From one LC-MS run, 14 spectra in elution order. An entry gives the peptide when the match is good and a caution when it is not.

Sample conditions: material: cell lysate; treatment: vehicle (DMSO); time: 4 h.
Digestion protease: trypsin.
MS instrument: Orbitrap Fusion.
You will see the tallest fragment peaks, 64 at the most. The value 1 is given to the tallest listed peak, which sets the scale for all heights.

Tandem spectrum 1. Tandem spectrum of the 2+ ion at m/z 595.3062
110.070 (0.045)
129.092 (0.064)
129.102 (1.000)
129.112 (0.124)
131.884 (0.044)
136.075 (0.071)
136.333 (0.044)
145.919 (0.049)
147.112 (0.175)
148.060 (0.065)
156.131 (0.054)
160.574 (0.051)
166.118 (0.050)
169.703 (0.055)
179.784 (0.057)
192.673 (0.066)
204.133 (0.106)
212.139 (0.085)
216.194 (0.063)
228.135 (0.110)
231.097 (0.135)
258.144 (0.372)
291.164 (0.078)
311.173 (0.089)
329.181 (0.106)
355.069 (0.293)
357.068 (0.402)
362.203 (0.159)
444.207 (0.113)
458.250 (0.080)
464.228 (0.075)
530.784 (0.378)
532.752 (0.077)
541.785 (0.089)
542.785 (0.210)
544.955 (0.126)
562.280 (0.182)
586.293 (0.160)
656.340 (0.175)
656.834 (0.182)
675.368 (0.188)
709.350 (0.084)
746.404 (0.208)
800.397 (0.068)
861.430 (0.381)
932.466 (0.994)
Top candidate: AK(+58.01)ADALAEASGK (medium, 65%)
Explained peaks:
y1-H2O	129.102
y1	147.112
y2	204.133
b2	258.144
y3	291.164
b3-H2O	311.173
b3	329.181
y4	362.203
b4	444.207
y6	562.280
prec-H2O 2+	586.293
y7	675.368
y8	746.404
y9	861.430
y10	932.466

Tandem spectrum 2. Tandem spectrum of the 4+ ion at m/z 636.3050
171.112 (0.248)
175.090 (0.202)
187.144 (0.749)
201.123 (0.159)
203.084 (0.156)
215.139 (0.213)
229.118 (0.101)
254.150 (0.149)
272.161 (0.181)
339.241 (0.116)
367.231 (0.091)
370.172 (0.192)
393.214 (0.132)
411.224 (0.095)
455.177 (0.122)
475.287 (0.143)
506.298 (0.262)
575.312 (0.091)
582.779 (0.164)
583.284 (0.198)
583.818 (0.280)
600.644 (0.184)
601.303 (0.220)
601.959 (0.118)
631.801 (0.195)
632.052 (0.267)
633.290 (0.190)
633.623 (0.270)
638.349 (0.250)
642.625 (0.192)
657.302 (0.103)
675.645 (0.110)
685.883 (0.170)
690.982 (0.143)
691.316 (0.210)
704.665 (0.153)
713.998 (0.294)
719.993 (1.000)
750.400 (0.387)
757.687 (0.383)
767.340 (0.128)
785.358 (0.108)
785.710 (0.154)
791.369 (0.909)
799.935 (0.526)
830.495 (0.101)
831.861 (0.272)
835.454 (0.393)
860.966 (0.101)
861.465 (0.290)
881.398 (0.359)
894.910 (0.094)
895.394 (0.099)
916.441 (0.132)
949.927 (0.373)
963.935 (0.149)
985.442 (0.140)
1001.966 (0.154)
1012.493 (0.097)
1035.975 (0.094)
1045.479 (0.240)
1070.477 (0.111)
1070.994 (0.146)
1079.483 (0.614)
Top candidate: GITISTAHVEYETENRHYAHVD (high, 99%)
Explained peaks:
b2	171.112
internal-IT-CO	187.144
internal-IS	201.123
internal-IT	215.139
internal-VE	229.118
b3-H2O	254.150
b3	272.161
b4-H2O	367.231
y3	370.172
prec-H2O 4+	631.801
prec-NH3 4+	632.052
y15 3+	633.623
y16 3+	657.302
y17 3+	690.982
y17 3+ isotope	691.316
y18 3+	719.993
y19 3+	757.687
y12 2+	767.340
y20 3+	791.369
y13 2+	831.861
y14 2+	881.398
y15 2+	949.927
y16 2+	985.442
y17 2+	1035.975
y18-H2O 2+	1070.477
y18 2+	1079.483

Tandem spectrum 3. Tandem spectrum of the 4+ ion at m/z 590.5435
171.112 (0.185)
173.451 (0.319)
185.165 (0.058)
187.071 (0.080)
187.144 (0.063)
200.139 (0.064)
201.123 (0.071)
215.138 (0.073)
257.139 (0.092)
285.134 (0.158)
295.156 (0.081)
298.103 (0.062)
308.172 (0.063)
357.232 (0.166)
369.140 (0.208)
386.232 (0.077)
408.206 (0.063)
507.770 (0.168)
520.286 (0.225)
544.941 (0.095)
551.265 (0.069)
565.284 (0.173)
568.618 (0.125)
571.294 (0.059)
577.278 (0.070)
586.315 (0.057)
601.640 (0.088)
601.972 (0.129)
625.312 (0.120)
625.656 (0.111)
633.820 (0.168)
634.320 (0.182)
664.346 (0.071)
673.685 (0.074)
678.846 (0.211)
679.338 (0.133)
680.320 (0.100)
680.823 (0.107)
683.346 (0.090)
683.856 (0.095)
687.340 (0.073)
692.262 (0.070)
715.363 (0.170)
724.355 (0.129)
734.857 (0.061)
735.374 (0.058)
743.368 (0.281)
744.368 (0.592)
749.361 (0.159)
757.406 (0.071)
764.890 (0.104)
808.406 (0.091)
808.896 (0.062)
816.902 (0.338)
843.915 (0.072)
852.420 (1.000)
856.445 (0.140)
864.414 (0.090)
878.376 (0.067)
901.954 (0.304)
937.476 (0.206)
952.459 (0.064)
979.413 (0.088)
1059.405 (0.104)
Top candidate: (+27.99)-LGTGEAVAFENIDKAPEERER (low, 45%); or LGT(+27.99)GEAVAFENIDKAPEERER (low, 40%)
Explained peaks under the best match:
a2	171.112
internal-GE	187.071
internal-KA	200.139
y4 2+	295.156
y6 2+	408.206
y8 2+	507.770
y13 3+	544.941
y9 2+	565.284
y14 3+	568.618
y4-H2O	571.294
y15 3+	601.640
y15 3+ isotope	601.972
y16 3+	625.312
y11 2+	678.846
y18 3+	687.340
y12-NH3 2+	734.857
y12 2+	743.368
y13 2+	816.902
y14-NH3 2+	843.915
y14 2+	852.420
y15 2+	901.954
y16 2+	937.476

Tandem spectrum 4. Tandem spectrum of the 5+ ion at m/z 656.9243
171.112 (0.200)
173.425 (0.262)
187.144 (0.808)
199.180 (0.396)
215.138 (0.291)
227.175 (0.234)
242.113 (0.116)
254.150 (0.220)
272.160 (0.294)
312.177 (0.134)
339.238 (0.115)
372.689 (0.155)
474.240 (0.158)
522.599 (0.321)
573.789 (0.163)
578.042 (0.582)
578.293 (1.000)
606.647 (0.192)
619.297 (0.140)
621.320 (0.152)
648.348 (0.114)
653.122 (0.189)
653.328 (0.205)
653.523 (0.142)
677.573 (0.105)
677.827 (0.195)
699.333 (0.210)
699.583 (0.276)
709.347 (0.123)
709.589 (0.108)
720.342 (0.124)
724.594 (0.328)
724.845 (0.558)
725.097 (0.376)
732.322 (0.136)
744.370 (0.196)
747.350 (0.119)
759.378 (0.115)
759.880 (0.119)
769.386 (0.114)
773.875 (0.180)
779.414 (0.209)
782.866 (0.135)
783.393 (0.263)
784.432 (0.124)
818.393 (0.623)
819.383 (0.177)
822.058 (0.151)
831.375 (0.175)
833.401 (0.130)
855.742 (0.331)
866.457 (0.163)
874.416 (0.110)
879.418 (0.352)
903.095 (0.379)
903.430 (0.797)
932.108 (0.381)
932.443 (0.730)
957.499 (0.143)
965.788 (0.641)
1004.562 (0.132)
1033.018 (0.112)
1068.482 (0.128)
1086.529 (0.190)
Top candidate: GITITSAATTC[+58.0055]HWTLQENC[+58.0055]KPKPGALEHR picked at isotope +1 (fairly high, 90%)
Explained peaks:
b2	171.112
b3-H2O	254.150
b3	272.160
y2	312.177
prec-H2O 5+	653.122
prec-H2O 5+ isotope	653.328
prec-H2O 5+ 2nd isotope	653.523
y13-H2O 2+	759.880
y7	779.414
y20 3+	822.058
y21 3+	855.742
y22 3+	879.418
y23 3+	903.095
y23 3+ isotope	903.430
y24 3+	932.108
y24 3+ isotope	932.443
y25 3+	965.788
y9	1004.562
y17 2+	1033.018

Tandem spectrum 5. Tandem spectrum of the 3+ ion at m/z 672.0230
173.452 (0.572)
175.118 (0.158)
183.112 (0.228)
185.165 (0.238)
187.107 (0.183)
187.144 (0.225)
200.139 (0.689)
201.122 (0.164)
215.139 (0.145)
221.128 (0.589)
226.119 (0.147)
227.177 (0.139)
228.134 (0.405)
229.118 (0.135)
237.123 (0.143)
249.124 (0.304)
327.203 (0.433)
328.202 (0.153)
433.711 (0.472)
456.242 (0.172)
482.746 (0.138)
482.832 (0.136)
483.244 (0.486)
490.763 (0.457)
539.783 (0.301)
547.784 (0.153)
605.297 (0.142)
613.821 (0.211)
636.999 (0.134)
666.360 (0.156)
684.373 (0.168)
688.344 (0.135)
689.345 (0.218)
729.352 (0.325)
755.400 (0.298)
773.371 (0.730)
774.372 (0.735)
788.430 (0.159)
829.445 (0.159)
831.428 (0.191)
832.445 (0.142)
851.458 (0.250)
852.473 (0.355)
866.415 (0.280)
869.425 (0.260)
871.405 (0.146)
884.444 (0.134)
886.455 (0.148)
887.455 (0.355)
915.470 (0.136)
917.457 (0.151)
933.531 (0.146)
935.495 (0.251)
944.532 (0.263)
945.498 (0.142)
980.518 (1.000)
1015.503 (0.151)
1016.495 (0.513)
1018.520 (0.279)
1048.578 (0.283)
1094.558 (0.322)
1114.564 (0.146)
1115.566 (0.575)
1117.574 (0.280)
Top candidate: SRGEALDHVLFYGPPGLGK picked at isotope +1 (low, 60%)
Explained peaks:
y2-NH3	187.107
b8 2+	433.711
b9 2+	483.244
b10 2+	539.783
b7	729.352
y8	788.430
b8	866.415
y9	935.495
y10	1048.578

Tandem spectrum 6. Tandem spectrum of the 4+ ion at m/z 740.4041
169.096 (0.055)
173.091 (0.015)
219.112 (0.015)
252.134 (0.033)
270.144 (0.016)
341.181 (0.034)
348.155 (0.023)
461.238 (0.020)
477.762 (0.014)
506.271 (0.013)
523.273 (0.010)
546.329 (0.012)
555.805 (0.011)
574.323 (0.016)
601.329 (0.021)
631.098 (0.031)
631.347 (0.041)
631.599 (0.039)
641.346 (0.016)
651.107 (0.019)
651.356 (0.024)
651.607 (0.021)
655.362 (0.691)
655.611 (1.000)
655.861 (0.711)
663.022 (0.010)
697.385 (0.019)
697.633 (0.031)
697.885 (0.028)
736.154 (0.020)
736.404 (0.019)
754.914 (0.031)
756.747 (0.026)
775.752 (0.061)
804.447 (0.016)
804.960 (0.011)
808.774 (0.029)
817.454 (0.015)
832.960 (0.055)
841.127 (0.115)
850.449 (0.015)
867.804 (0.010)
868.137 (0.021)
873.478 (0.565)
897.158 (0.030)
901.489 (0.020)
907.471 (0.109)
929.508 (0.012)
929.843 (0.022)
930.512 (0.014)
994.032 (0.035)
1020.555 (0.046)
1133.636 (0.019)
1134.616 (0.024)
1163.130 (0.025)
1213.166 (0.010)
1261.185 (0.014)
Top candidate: ATPAPPVGPALGQHGVNIVQFTK(+42.05)EFNAR (medium, 75%)
Explained peaks:
b2	173.091
b3-H2O	252.134
b3	270.144
b4	341.181
y15 3+	601.329
y10 2+	641.346
y17 3+	663.022
y26 4+	697.385
y26 4+ isotope	697.633
y26 4+ 2nd isotope	697.885
prec-NH3 4+	736.154
prec-NH3 4+ isotope	736.404
y12 2+	754.914
y20 3+	756.747
y21 3+	775.752
y13 2+	804.447
y22 3+	808.774
y14 2+	832.960
y23 3+	841.127
y24 3+	873.478
y25 3+	897.158
y15 2+	901.489
y26 3+	929.508
y26 3+ isotope	929.843
y17 2+	994.032
y20 2+	1134.616
y21 2+	1163.130
y23 2+	1261.185

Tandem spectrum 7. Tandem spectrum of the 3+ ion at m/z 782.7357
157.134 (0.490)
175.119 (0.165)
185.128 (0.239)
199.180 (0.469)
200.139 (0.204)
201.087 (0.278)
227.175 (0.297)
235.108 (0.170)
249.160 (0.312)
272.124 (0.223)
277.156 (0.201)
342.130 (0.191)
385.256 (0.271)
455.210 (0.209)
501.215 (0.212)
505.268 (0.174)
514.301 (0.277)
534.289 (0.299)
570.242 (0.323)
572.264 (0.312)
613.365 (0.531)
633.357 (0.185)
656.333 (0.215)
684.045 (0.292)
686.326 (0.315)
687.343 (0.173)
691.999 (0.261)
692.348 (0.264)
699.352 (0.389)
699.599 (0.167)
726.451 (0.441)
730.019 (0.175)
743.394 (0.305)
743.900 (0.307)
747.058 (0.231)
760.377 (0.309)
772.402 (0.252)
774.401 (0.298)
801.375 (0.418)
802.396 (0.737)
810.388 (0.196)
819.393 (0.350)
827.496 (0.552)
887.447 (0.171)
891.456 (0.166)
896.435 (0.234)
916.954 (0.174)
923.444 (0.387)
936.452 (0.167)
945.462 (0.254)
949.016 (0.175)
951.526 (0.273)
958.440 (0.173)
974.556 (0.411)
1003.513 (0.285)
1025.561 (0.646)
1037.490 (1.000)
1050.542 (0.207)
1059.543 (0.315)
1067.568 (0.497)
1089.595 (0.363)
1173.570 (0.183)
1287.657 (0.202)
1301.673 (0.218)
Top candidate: SHHNVGGLPEDLDFTLVEPLR picked at isotope +1 (high, 99%)
Explained peaks:
y1	175.119
internal-PED	342.130
y3	385.256
y4	514.301
internal-PEDLD	570.242
b11 2+	572.264
y5	613.365
b13 2+	686.326
y6	726.451
y13 2+	772.402
a8	774.401
b15-H2O 2+	801.375
b8	802.396
b15 2+	810.388
y7	827.496
y8	974.556
y9	1089.595

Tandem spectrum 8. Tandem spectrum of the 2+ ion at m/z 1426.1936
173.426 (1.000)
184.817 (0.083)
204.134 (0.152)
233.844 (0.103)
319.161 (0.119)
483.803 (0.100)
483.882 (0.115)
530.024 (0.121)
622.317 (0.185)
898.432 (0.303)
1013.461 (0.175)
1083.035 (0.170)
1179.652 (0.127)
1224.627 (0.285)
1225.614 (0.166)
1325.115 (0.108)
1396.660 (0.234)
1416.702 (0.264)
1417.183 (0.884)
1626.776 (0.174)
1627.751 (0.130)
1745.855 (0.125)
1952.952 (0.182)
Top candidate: QITVEDRPVADGDQTVIDFEGFVDGK picked at isotope +1 (fairly high, 90%)
Explained peaks:
y2	204.134
y3	319.161
y6	622.317
y8	898.432
y9	1013.461
y20 2+	1083.035
b11	1224.627
y11	1225.614
b13	1396.660
prec-H2O 2+	1416.702
prec-NH3 2+	1417.183
y15	1626.776
b18	1952.952

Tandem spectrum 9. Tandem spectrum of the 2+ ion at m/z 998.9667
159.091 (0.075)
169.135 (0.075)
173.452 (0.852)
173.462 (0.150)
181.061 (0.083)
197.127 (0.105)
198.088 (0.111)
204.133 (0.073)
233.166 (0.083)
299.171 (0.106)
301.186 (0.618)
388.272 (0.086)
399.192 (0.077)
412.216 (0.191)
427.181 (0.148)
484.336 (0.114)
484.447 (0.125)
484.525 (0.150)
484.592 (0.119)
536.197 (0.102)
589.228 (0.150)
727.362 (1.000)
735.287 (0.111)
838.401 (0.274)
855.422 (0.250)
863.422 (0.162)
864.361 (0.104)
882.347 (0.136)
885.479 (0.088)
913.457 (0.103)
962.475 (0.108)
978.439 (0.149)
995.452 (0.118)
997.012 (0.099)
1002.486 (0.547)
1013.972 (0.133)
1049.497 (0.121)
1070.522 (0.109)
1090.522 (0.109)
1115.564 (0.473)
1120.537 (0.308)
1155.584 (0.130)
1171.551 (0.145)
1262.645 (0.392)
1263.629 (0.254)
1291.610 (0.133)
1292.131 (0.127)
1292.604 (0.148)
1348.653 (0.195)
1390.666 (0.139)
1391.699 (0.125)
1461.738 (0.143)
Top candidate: DFN(+0.98)GTAQFLFQPAEEPGK (fairly high, 85%)
Explained peaks:
y2	204.133
y3	301.186
y4-H2O	412.216
internal-PAEE	427.181
b5	536.197
b6-H2O	589.228
y7	727.362
b7	735.287
y8-NH3	838.401
y8	855.422
b8-H2O	864.361
b8	882.347
b9-NH3	978.439
b9	995.452
y9	1002.486
y10	1115.564
y11	1262.645
y13	1461.738

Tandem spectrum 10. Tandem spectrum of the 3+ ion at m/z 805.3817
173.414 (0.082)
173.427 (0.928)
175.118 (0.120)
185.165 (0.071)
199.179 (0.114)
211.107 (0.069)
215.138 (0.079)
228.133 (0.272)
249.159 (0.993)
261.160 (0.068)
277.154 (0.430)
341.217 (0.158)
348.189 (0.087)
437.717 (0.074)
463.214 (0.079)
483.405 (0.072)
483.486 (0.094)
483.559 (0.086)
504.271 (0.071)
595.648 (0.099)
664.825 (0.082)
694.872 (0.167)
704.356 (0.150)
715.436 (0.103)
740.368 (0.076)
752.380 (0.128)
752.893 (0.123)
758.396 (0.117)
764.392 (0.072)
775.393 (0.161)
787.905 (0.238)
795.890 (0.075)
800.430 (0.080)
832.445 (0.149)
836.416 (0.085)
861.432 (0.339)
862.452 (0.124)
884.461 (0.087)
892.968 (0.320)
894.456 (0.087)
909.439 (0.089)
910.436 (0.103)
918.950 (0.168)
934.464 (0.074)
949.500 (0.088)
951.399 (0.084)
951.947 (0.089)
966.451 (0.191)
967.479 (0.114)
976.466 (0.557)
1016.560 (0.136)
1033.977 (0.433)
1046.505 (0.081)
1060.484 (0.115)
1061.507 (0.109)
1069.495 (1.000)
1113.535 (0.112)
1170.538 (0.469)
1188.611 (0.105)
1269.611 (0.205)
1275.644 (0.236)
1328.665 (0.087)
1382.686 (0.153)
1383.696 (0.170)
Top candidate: YLADN(+0.98)DFADLSGDALKEAISER (high, 99%)
Explained peaks:
y1	175.118
a2	249.159
b2	277.154
b3	348.189
b4	463.214
y4	504.271
y13 2+	694.872
y6	704.356
y14 2+	752.380
y15 2+	787.905
y7	832.445
y16 2+	861.432
y17-NH3 2+	910.436
y17 2+	918.950
y18 2+	976.466
y9	1016.560
y19 2+	1033.977
y20-H2O 2+	1060.484
y20 2+	1069.495
y11	1188.611
y12	1275.644

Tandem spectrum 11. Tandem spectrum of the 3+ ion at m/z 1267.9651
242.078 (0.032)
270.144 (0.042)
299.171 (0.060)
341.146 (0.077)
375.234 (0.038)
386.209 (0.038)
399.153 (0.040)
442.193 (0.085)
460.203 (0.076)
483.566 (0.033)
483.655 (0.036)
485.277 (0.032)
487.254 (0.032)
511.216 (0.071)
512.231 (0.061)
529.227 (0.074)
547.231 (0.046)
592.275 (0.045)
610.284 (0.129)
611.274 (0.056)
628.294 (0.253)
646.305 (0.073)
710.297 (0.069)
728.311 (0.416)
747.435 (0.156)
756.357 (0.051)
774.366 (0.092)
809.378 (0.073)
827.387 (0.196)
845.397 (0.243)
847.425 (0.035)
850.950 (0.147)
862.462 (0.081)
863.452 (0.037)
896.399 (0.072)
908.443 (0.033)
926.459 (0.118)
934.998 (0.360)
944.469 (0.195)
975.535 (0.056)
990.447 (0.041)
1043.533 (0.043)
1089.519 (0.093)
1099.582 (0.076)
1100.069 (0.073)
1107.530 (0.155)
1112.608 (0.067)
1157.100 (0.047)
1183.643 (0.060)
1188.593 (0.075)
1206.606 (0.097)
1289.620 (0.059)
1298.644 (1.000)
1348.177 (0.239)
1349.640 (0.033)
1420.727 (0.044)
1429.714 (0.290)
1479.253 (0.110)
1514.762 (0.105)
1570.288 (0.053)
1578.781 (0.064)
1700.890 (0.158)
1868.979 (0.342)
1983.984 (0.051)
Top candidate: N(+0.98)GSVTSVQAVYVPADDLTDPAPATTFAHLDATTVLSR (high, 99%)
Explained peaks:
b3-H2O	242.078
internal-PAT	270.144
internal-VQA	299.171
b4-H2O	341.146
y3	375.234
internal-PADD	399.153
b5-H2O	442.193
b5	460.203
internal-PADDL	512.231
b6-H2O	529.227
b6	547.231
b7-H2O	628.294
b7	646.305
y7	747.435
b8-H2O	756.357
b8	774.366
b9-H2O	827.387
b9	845.397
y16 2+	850.950
y8	862.462
b10-H2O	926.459
y18 2+	934.998
b10	944.469
y9	975.535
b11-H2O	1089.519
y21 2+	1099.582
b11	1107.530
y10	1112.608
y22 2+	1157.100
y11	1183.643
b12-H2O	1188.593
b12	1206.606
y25-H2O 2+	1289.620
y25 2+	1298.644
y26 2+	1348.177
y27-H2O 2+	1420.727
y27 2+	1429.714
y28 2+	1479.253
y29 2+	1514.762
y30-NH3 2+	1570.288
y30 2+	1578.781
y16	1700.890
y18	1868.979
y19	1983.984

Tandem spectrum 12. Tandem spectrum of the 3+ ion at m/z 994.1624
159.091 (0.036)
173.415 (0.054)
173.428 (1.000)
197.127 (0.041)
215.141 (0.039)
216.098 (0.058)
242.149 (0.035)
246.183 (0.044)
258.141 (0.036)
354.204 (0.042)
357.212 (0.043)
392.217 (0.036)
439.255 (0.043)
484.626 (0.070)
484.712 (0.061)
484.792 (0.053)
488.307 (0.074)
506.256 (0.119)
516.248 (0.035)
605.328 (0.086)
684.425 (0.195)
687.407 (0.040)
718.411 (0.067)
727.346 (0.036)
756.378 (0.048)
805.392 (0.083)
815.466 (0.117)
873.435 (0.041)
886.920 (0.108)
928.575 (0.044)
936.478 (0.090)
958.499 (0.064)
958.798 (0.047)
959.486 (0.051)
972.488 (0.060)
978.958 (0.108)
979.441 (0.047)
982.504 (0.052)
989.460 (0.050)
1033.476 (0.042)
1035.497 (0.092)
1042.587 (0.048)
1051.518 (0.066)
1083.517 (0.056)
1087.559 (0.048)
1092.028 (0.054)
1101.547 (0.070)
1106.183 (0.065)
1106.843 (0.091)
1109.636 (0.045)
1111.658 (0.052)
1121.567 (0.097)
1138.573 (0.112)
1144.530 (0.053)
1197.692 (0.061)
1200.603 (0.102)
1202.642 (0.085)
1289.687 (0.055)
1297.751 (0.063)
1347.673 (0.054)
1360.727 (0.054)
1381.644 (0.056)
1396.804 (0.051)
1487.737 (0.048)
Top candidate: VAETTGKDAVEVFEEAM(+15.99)NNIMPVLEVK picked at isotope +1 (fairly high, 90%)
Explained peaks:
y2	246.183
y3-H2O	357.212
y4	488.307
y6	684.425
y7	815.466
b9	873.435
b10	972.488
y9	1042.587
b11-H2O	1083.517
b11	1101.547
b12	1200.603
b13	1347.673

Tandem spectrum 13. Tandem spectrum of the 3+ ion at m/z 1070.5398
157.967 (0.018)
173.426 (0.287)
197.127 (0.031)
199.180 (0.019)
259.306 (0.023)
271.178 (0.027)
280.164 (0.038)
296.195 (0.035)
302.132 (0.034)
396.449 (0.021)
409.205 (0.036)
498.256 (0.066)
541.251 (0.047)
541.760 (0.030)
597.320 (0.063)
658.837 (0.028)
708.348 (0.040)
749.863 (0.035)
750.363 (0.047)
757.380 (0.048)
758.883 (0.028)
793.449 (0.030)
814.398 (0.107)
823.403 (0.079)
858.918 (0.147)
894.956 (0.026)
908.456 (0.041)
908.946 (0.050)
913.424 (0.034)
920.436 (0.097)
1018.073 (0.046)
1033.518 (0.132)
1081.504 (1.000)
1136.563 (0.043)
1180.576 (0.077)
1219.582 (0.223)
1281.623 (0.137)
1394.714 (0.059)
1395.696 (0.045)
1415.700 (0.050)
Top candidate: LK(+58.01)ADAEAYLGEPVTEAVITVPAYFNDAQR (medium, 65%)
Explained peaks:
internal-PV	197.127
internal-PVTEA	498.256
y9 2+	541.251
internal-PVTEAV	597.320
b13 2+	708.348
b14-H2O 2+	749.863
y6	750.363
b7	757.380
b14 2+	758.883
b15-H2O 2+	814.398
b15 2+	823.403
b16 2+	858.918
b17 2+	908.456
y7	913.424
b8	920.436
b9	1033.518
y9	1081.504
y21-H2O 2+	1136.563
y10	1180.576
b11	1219.582
y11	1281.623
y12	1394.714
b13	1415.700

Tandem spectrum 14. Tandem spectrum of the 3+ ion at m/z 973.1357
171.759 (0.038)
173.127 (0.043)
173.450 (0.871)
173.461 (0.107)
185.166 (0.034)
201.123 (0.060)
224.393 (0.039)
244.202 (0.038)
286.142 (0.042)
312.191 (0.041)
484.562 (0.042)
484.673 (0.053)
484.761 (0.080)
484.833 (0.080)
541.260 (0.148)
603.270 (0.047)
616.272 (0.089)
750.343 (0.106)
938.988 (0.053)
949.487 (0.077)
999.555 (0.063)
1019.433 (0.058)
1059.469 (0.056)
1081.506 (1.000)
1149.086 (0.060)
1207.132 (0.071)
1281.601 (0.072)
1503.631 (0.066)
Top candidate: ADAESYLGESVTEAVITVPAYFNDAQR picked at isotope +1 (low, 60%)
Explained peaks:
y9 2+	541.260
b7	750.343
y17-NH3 2+	938.988
y9	1081.506
y11	1281.601